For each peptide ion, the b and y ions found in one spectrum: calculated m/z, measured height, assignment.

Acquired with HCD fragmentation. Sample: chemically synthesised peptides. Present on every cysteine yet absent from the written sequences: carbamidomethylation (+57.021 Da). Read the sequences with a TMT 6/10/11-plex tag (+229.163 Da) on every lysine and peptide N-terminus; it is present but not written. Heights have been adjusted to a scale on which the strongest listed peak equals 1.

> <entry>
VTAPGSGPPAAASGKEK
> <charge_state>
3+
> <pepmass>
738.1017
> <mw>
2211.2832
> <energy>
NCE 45
329.239  0.79 (b1)
376.276  0.30 (y1)
430.286  1.00 (b2)
460.302  0.04 (y4++)
501.323  0.96 (b3)
503.818  0.05 (y5++)
505.318  0.13 (y2)
539.337  0.08 (y6++)
574.856  0.04 (y7++)
598.376  0.03 (b4)
655.398  0.16 (b5)
658.901  0.13 (y9++)
707.427  0.13 (y10++)
735.938  0.07 (y11++)
742.430  0.18 (b6)
799.451  0.59 (b7)
856.491  0.06 (y14++)
862.576  0.04 (y3)
919.598  0.08 (y4)
1006.630  0.17 (y5)
1077.667  0.12 (y6)
1148.704  0.10 (y7)
1219.741  0.04 (y8)
1316.794  0.12 (y9)

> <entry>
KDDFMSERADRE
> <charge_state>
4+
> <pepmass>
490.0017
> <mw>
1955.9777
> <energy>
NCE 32
148.060  0.03 (y1)
294.218  0.10 (b1++)
304.162  0.31 (y2)
323.667  0.27 (y5++)
351.731  0.44 (b2++)
409.245  1.00 (b3++)
419.188  0.08 (y3)
482.779  0.68 (b4++)
548.299  0.29 (b5++)
551.948  0.68 (b10+++)
570.759  0.58 (y9++)
591.815  0.21 (b6++)
628.272  0.21 (y10++)
656.336  0.20 (b7++)

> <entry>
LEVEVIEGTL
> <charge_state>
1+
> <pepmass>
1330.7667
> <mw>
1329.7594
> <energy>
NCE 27
343.254  0.08 (b1)
472.297  0.20 (b2)
532.298  0.01 (y5)
571.365  0.28 (b3)
700.408  0.56 (b4)
799.476  0.96 (b5)
912.560  1.00 (b6)
1041.603  0.88 (b7)
1098.624  0.32 (b8)
1199.672  0.46 (b9)